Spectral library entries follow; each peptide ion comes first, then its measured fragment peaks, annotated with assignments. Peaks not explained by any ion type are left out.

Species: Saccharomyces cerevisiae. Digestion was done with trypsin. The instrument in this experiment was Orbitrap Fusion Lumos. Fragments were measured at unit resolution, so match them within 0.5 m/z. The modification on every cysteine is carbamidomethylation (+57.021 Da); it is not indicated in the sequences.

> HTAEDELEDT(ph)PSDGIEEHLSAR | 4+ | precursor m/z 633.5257
175.07 : 40% = y1
446.33 : 48% = y4
583.47 : 46% = y5
607.45 : 76% = y11 2+
683.29 : 100% = b6
841.51 : 49% = y7
Match confidence: 90%

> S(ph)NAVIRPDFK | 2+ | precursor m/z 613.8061
147.15 : 74% = y1
255.17 : 53% = b3-H3PO4
294.19 : 93% = y2
325.18 : 29% = a3
354.14 : 34% = b4-H3PO4
409.26 : 24% = y3
506.14 : 40% = y4
521.43 : 26% = y9-H2O 2+
564.69 : 100% = parent-H3PO4 2+
775.52 : 73% = y6
776.35 : 33% = y6 M+1
874.54 : 34% = y7
945.59 : 31% = y8
Match confidence: 99%